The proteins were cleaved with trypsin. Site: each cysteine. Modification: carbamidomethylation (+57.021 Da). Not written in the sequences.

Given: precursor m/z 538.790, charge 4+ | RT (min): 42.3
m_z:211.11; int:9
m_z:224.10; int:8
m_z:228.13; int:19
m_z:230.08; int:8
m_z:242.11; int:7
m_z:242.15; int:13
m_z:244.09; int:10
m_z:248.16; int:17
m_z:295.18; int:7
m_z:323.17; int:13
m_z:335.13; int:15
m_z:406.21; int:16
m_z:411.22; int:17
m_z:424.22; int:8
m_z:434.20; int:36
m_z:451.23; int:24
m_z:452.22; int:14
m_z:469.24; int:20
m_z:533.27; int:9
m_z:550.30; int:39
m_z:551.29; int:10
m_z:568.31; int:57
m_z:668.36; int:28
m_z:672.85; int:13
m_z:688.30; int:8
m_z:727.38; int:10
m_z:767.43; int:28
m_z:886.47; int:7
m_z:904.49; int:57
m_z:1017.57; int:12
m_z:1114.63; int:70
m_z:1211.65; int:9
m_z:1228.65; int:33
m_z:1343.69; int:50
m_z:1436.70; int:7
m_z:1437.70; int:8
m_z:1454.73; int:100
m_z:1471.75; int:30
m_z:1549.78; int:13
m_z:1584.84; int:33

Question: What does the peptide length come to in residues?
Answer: 19 amino acid residues.

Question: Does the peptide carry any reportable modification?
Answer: No, there is none to report.

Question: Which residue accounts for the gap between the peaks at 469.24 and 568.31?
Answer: Subtraction gives 99.07, which matches the residue mass of valine (V) (99.07).

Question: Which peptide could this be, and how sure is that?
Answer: VQGPSVLQDNPLHVKEYTK
Est. probability: 0.99

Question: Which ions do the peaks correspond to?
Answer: y2 at 248.16, y3 at 411.22, y5 at 668.36, y6 at 767.43, y7 at 904.49, y8 at 1017.57, y9 at 1114.63, y11 at 1343.69, y12 at 1471.75, y13 at 1584.84, b2 at 228.13, b5 at 469.24, b6 at 568.31, y7-H2O at 886.47, y10-NH3 at 1211.65, y12-NH3 at 1454.73, y12-H2O(2+) at 727.38, b2-NH3 at 211.11, b5-H2O at 451.23, b5-NH3 at 452.22, b6-H2O at 550.30, internal-GPS-H2O at 224.10, internal-DN at 230.08, internal-GPS at 242.11, internal-LQ at 242.15, internal-QD at 244.09

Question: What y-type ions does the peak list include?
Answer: y2, y3, y5, y6, y7, y8, y9, y11, y12 and y13.

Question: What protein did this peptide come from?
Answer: Heterokaryon incompatibility domain-containing protein (SMACR_08522, A0A8S8ZHQ2), residues 744 to 762.

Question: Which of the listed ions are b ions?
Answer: b2, b5 and b6.

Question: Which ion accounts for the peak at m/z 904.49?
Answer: Ion: y7. m/z: 904.49. Corresponds to the last 7 residues (HVKEYTK), charge 1+.